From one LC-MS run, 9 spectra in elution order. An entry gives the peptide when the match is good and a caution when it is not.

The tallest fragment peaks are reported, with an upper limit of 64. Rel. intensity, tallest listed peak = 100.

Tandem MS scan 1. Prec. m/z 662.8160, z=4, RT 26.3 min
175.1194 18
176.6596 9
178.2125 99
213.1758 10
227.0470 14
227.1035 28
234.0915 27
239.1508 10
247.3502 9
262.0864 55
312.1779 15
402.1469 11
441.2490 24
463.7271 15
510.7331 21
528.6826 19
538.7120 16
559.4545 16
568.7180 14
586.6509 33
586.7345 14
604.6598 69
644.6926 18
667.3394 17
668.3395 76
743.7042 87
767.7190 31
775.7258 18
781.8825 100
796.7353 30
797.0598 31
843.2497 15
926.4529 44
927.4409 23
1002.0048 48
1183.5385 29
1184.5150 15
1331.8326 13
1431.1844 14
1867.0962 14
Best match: TC(+57.02)SAPEPSQKPPGKPC(+57.02)PGPAYEHR, probability 0.90
Peak assignments: b15++ at 781.8825, y20+++ at 743.7042, y18+++ at 668.3395, b2 at 262.0864, y18++ at 1002.0048, y8 at 926.4529, b11 at 1183.5385, PE internal at 227.1035, a2 at 234.0915, PSQK internal at 441.2490, y1 at 175.1194, PEPSQK internal at 667.3394, y2 at 312.1779, y8++ at 463.7271, b4-H2O at 402.1469

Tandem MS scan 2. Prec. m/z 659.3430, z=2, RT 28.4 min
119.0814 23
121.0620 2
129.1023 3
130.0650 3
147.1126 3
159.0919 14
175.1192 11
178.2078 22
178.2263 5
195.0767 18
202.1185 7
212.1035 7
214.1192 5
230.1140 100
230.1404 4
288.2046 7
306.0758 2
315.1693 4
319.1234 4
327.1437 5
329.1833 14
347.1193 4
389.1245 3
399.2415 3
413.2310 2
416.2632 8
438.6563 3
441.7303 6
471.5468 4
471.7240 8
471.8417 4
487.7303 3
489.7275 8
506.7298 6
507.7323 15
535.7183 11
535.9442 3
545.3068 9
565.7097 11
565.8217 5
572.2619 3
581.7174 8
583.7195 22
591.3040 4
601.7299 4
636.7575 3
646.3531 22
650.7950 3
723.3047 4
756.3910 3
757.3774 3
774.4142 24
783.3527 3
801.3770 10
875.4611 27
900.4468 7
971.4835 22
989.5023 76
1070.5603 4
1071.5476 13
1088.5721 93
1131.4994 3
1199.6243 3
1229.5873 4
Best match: TQVNTQTEQLR, probability 0.99
Peak assignments: b2 at 230.1140, y9 at 1088.5721, y8 at 989.5023, y7 at 875.4611, y6 at 774.4142, y5 at 646.3531, b3 at 329.1833, y9-NH3 at 1071.5476, y1 at 175.1192, y4 at 545.3068, y3 at 416.2632, b2-H2O at 212.1035, y2 at 288.2046, a2 at 202.1185, VN internal at 214.1192, y9-H2O at 1070.5603, y5-NH3++ at 315.1693

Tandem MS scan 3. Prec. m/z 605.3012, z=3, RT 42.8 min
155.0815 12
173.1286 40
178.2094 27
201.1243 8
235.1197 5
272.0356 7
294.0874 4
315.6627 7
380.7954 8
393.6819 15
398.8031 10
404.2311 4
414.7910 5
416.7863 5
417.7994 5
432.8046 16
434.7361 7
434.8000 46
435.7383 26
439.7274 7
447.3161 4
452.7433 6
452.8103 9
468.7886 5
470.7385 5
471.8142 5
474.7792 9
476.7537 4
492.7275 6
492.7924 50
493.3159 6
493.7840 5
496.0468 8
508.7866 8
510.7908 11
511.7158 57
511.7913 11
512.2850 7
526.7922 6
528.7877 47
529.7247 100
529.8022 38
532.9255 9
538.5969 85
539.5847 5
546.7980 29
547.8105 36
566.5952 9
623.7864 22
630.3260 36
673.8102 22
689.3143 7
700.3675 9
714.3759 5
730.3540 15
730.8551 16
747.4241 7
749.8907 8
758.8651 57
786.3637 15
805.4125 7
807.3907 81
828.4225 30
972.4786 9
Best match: SLPGIC(+57.02)SRDPTPEQTR, probability 0.90
Peak assignments: y14+++ at 538.5969, y14++ at 807.3907, y13++ at 758.8651, a2 at 173.1286, y5 at 630.3260, y7 at 828.4225, y11++ at 673.8102, y12++ 13C at 730.8551, y12++ at 730.3540, b2 at 201.1243, y5++ at 315.6627, y3 at 404.2311

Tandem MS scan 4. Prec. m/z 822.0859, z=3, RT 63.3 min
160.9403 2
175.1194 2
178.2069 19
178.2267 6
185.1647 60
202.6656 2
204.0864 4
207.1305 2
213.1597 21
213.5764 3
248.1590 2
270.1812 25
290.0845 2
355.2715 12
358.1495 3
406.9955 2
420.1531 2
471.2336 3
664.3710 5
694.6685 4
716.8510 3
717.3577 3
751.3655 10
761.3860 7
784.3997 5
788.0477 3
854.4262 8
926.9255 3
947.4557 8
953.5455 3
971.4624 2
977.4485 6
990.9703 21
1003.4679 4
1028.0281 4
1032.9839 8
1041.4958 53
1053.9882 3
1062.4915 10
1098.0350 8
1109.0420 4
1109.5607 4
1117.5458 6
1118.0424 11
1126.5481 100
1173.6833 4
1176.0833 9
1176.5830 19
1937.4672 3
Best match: LVGITSWGEGC(+57.02)ARREQPGVYTK, probability 0.90
Peak assignments: y20++ at 1126.5481, a2 at 185.1647, y18++ at 1041.4958, b3 at 270.1812, b2 at 213.1597, y17++ at 990.9703, y21++ 13C at 1176.5830, y20-NH3++ at 1118.0424, y20+++ at 751.3655, y21++ at 1176.0833, y18-NH3++ at 1032.9839, y19++ at 1098.0350, y16++ at 947.4557, y13++ at 761.3860, y20-H2O++ at 1117.5458, y6 at 664.3710, b20++ at 1109.0420, y2 at 248.1590

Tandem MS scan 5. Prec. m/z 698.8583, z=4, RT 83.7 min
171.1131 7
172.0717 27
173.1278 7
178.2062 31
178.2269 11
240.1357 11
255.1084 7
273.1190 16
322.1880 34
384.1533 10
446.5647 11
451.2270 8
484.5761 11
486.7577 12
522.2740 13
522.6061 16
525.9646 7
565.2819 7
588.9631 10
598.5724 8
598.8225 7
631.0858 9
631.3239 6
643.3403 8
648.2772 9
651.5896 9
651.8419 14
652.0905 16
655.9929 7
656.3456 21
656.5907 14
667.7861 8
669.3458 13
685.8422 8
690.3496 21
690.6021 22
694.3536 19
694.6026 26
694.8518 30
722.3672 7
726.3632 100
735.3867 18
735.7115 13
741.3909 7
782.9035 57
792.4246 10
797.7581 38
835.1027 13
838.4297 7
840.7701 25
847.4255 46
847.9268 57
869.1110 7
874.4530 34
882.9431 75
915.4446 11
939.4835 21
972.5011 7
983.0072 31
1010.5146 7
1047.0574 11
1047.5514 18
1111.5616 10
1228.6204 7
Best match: GNTEGLQKSLAELGGHLDRHVEEFR, probability 0.99
Peak assignments: y12++ at 726.3632, y15++ at 882.9431, y13++ at 782.9035, y14++ 13C at 847.9268, y14++ at 847.4255, y21+++ at 797.7581, y23+++ at 874.4530, y2 at 322.1880, y17++ at 983.0072, precursor-NH3++++ 13C at 694.8518, b2 at 172.0717, precursor-NH3++++ at 694.6026, y22+++ at 840.7701, y16++ at 939.4835, precursor-H2O++++ at 694.3536, y18++ 13C at 1047.5514, b3 at 273.1190, y13+++ 13C at 522.6061, y13+++ at 522.2740, y10++ at 669.3458, y7++ at 486.7577, b9 at 915.4446, y18++ at 1047.0574, y10+++ at 446.5647, y12+++ at 484.5761, b4-H2O at 384.1533, y15+++ at 588.9631, y3 at 451.2270, b12 at 1228.6204, y14+++ at 565.2819, y7 at 972.5011, GL internal at 171.1131, b10-H2O at 1010.5146, y14-H2O++ at 838.4297, b3-H2O at 255.1084

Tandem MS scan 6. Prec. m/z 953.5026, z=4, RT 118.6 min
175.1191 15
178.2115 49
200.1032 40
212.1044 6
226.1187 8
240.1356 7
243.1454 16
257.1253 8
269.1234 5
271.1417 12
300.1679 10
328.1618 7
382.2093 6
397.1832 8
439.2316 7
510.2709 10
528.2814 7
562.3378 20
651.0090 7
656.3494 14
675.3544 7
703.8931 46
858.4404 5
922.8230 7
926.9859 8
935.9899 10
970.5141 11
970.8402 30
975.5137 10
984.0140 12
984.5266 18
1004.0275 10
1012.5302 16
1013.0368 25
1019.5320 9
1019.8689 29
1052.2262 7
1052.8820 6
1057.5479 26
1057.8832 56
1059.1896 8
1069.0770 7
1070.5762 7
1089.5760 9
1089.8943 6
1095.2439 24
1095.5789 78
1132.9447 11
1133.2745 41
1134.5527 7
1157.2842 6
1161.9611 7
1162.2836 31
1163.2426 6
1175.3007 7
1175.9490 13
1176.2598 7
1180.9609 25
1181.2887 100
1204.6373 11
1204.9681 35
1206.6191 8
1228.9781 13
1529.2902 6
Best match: AGAAGSLLNFGSGVLSSGQLGPPGPPDAPDRAALHPFRR, probability 0.90
Peak assignments: y35+++ 13C at 1181.2887, y32+++ 13C at 1095.5789, y31+++ 13C at 1057.8832, y12++ at 703.8931, y33+++ 13C at 1133.2745, b3 at 200.1032, y36+++ 13C at 1204.9681, y29+++ 13C at 970.8402, y30+++ 13C at 1019.8689, y31+++ at 1057.5479, y19++ 13C at 1013.0368, y35+++ at 1180.9609, y32+++ at 1095.2439, y9++ at 562.3378, a4 at 243.1454, y19++ at 1012.5302, y1 at 175.1191, y18+++ at 656.3494, y18++ at 984.0140, b4 at 271.1417, y33+++ at 1132.9447, y29+++ at 970.5141, y36+++ at 1204.6373, a5 at 300.1679, b7-H2O at 510.2709, y18-NH3++ at 975.5137, y19-NH3++ at 1004.0275, y30+++ at 1019.5320, y17-NH3++ at 926.9859, b6-H2O at 397.1832, GAAG internal at 257.1253, b7 at 528.2814, y34+++ at 1161.9611, y19+++ at 675.3544, y20++ at 1069.0770, b5 at 328.1618

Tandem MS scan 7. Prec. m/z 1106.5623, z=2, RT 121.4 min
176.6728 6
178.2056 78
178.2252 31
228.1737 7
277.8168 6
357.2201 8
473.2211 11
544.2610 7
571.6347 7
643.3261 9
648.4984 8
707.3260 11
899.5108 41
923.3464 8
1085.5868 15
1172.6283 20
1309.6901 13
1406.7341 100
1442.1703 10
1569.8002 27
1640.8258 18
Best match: VVGGC(+57.02)VAYPHSWPWQISLR, probability 0.90
Peak assignments: y11 at 1406.7341, y7 at 899.5108, y12 at 1569.8002, y9 at 1172.6283, y13 at 1640.8258, y8 at 1085.5868, y10 at 1309.6901, b5 at 473.2211, b7 at 643.3261, y3-H2O at 357.2201, a3 at 228.1737

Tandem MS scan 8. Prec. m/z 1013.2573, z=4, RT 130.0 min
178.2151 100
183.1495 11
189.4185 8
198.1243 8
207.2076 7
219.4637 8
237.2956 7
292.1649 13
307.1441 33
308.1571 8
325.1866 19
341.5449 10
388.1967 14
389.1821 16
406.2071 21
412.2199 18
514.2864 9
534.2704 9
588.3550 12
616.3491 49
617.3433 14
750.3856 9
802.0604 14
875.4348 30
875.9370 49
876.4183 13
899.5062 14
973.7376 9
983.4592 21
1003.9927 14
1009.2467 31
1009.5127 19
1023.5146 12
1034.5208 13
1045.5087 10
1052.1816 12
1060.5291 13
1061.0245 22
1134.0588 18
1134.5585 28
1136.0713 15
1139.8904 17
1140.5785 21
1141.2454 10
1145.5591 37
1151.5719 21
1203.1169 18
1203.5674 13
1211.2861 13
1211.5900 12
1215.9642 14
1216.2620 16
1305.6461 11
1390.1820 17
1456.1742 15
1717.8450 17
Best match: KYNPIPSVQLMGNGFHFLAGEPRGEVLDNSFTGGIC(+57.02)K, probability 0.90
Peak assignments: y16++ 13C at 875.9370, b5 at 616.3491, y32+++ at 1145.5591, y2 at 307.1441, y16++ at 875.4348, y21++ 13C at 1134.5585, y20++ 13C at 1061.0245, y9 at 983.4592, b3 at 406.2071, NPI internal at 325.1866, PSVQ internal at 412.2199, y21++ at 1134.0588, y26++ at 1390.1820, y32++ at 1717.8450, b3-NH3 at 389.1821, y22+++ at 802.0604, b3-H2O at 388.1967, y19++ at 1003.9927, b8 at 899.5062, y20++ at 1060.5291, b2 at 292.1649, y11 at 1211.5900, a5 at 588.3550, y5 at 534.2704, b14++ at 750.3856, b9++ at 514.2864

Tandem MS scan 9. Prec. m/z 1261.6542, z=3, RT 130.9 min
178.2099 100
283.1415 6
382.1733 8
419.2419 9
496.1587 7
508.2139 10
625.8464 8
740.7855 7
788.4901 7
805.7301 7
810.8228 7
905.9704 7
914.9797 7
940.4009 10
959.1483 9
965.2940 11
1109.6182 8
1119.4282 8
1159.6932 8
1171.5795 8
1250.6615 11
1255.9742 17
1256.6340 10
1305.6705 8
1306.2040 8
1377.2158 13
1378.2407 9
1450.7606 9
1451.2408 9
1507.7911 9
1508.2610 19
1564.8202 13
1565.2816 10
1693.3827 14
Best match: QAGAAGSLLNFGSGVLSSGQLGPPGPPDAPDRAALHPFR, probability 0.60
Peak assignments: precursor-NH3+++ at 1255.9742, y28++ at 1377.2158, y11 at 1250.6615, y3 at 419.2419, y29++ at 1450.7606, y30++ at 1507.7911, y11++ at 625.8464, b5-NH3 at 382.1733, y17++ at 905.9704

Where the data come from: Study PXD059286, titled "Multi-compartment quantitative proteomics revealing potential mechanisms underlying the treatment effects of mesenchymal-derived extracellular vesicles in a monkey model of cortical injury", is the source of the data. Taxonomy: Macaca mulatta. Enzyme used for proteolysis: trypsin. For these measurements the instrument was Orbitrap Fusion Lumos and fragmentation was done by HCD.